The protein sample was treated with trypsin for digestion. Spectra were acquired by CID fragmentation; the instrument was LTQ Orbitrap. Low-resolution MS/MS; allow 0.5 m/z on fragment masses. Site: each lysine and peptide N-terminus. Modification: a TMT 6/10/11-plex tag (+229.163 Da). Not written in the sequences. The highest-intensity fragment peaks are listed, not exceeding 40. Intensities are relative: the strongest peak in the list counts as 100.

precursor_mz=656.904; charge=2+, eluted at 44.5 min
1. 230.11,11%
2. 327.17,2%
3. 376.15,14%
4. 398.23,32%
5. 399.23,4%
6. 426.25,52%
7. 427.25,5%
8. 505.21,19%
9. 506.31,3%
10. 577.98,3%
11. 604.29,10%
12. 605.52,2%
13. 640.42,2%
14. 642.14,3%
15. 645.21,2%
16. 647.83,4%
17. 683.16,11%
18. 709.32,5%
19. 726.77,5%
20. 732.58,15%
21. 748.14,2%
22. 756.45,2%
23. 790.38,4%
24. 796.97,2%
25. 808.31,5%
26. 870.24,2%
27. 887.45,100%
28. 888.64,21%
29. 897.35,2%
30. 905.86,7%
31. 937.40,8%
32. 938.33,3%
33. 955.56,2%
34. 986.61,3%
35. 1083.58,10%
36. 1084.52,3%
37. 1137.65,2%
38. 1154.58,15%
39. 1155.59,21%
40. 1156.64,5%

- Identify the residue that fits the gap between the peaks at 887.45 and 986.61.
  Gap: 99.16 | Match: valine (V) | Residue mass: 99.07

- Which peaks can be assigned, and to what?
  y5 = 887.45 | b2 = 426.25 | a2 = 398.23 | y5 isotope = 888.64 | y2 or b3-H2O = 505.21 | y1 = 376.15 | y3 = 604.29 | b6 = 937.40 | b2 isotope = 427.25 | b5 = 808.31 | b4 = 709.32 | prec-H2O 2+ = 647.83 | y6 = 986.61 | b6 isotope = 938.33 | b1 = 327.17

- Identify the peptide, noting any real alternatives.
  PVPWVEK
Match confidence: confident, 99%

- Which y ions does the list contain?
  y1, y3, y5 and y6.

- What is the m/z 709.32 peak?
  You are looking at b4 at m/z 709.32, which corresponds to the first 4 residues (PVPW), charge 1+.